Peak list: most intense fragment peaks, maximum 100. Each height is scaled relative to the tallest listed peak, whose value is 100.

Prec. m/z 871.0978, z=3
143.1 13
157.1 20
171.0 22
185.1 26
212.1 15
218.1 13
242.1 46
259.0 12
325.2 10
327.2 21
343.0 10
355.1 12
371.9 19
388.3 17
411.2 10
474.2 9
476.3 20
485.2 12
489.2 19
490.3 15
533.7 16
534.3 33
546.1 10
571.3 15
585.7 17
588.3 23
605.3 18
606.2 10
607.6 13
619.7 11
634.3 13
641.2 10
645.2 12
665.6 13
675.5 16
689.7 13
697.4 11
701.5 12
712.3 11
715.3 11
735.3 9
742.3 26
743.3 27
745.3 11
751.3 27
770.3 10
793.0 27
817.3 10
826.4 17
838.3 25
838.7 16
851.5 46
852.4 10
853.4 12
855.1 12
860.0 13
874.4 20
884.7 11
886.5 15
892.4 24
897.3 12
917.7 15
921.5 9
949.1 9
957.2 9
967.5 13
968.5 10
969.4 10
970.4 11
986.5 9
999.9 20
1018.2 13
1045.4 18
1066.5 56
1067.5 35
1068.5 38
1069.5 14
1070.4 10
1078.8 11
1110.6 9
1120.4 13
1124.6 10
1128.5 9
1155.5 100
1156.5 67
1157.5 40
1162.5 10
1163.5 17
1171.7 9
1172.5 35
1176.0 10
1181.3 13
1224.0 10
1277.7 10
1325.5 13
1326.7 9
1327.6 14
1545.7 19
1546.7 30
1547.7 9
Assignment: LGVSVMRPEGQEFDPNLHEAVMR
P(correct): 98%
Other contenders: none close
Mods: none; Molecular formula: C112H179N33O35S2; Calculated mass: 2610.2683 Da; Mass error: +1.3 ppm; Matched intensity: 26%; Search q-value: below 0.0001; Measured neutral mass: 2610.272 Da; Residues the ladder does not order: L1-G2, M6-R7, E9-D14, N16-L17, A20-R23
Peak identities:
- 143.1: a2
- 157.1: y1-H2O
- 171.0: b2
- 242.1: a3
- 476.3: y4
- 485.2: b9²⁺ or y8²⁺
- 534.3: y9²⁺
- 605.3: y5
- 742.3: y6
- 743.3: b7
- 886.5: y15²⁺
- 969.4: y8
- 1066.5: y9
- 1067.5: y9 iso1
- 1068.5: b19²⁺
- 1078.8: y18²⁺
- 1128.5: y19²⁺
- 1163.5: y10-H2O
- 1171.7: y20²⁺
- 1545.7: b14

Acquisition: The sample analysed here came from Trichodesmium erythraeum IMS101. The sample: strain: IMS101. The digesting enzyme was trypsin. The data come from Orbitrap Fusion. The fragment scans are low resolution (about ±0.5 m/z).